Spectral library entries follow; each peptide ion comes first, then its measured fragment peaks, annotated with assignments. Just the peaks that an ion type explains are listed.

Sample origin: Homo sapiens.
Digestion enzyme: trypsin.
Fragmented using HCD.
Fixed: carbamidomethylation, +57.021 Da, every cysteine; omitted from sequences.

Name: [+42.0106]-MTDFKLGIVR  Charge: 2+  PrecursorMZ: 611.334
    120.080[16] <immonium F>
    146.063[15] <a1>
    158.092[4] <y1-NH3>
    174.058[24] <b1>
    175.118[25] <y1>
    217.081[19] <internal TD>
    257.094[6] <b2-H2O>
    257.160[6] <y2-NH3>
    274.185[9] <y2>
    275.105[7] <b2>
    276.170[13] <internal FK>
    343.237[8] <y6²⁺>
    364.150[2] <internal TDF>
    372.121[25] <b3-H2O>
    387.270[4] <y3>
    389.251[2] <internal FKL>
    390.132[14] <b3>
    416.773[21] <y7²⁺>
    444.291[61] <y4>
    474.286[5] <y8²⁺>
    474.787[5] <y8²⁺+i>
    524.809[24] <y9²⁺>
    537.201[3] <b4>
    540.350[4] <y5-NH3>
    557.375[100] <y5>
    602.324[8] <p-H2O²⁺>
    668.444[2] <y6-NH3>
    685.468[51] <y6>
    760.365[5] <b6-H2O>
    778.382[4] <b6>
    832.534[29] <y7>
    947.560[16] <y8>
    1048.614[17] <y9>
P(correct): 99%

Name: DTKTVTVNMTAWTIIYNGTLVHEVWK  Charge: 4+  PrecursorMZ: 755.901
    129.104[34] <y1-H2O>
    136.077[18] <immonium Y>
    147.114[14] <y1>
    159.093[100] <immonium W>
    187.146[29] <internal TI-CO>
    199.182[16] <internal II-CO>
    215.141[31] <internal TI>
    227.178[12] <internal II>
    246.093[14] <internal NM>
    258.127[14] <internal AW>
    270.126[25] <internal WT-H2O>
    288.138[18] <internal WT>
    328.226[15] <internal TII>
    333.195[44] <y2>
    359.174[18] <internal TAW>
    432.266[21] <y3>
    446.226[13] <b4>
    527.288[22] <b5-H2O>
    537.275[33] <b10-H2O²⁺>
    545.298[24] <b5>
    546.281[24] <b10²⁺>
    561.310[27] <y4>
    572.791[13] <b11-H2O²⁺>
    591.823[23] <y10²⁺>
    628.336[35] <b6-H2O>
    646.346[34] <b6>
    664.845[15] <y11-NH3²⁺>
    673.355[62] <y11²⁺>
    698.368[66] <y5>
    727.406[28] <b7-H2O>
    729.898[77] <y12²⁺>
    745.416[39] <b7>
    786.442[53] <y13²⁺>
    797.437[34] <y6>
    836.964[61] <y14²⁺>
    841.447[18] <b8-H2O>
    842.440[19] <b8-NH3>
    859.461[70] <b8>
    910.523[27] <y7>
    921.501[17] <y15-NH3²⁺>
    930.006[52] <y15²⁺>
    965.523[26] <y16²⁺>
    990.503[14] <b9>
    1011.570[14] <y8>
    1016.054[17] <y17²⁺>
    1068.594[45] <y9>
    1073.547[12] <b10-H2O>
    1144.582[12] <b11-H2O>
    1162.590[20] <b11>
    1182.638[59] <y10>
    1345.704[73] <y11>
    1458.788[36] <y12>
P(correct): 99%